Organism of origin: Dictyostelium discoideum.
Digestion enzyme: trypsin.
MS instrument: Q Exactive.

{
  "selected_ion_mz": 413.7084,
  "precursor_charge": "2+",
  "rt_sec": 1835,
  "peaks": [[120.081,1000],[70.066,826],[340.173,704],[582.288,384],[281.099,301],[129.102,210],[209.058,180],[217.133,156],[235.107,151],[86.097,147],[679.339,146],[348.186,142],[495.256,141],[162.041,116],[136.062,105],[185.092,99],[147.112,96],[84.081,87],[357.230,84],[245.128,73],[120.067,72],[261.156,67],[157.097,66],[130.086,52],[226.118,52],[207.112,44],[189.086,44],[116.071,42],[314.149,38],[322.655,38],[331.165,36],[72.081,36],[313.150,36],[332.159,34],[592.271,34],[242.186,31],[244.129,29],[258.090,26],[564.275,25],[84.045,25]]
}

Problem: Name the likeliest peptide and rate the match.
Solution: FPSFSNK (very strong, 99%)

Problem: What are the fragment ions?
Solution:
70.066 → immonium P
84.081 → immonium K-NH3
120.081 → immonium F
129.102 → y1-H2O
130.086 → y1-NH3
147.112 → y1
157.097 → internal PS-CO
185.092 → internal PS
207.112 → internal SF-CO
217.133 → a2
235.107 → internal SF
244.129 → y2-NH3
245.128 → b2
261.156 → y2
314.149 → b3-H2O
332.159 → b3
340.173 → y6++
348.186 → y3
495.256 → y4
564.275 → y5-H2O
582.288 → y5
679.339 → y6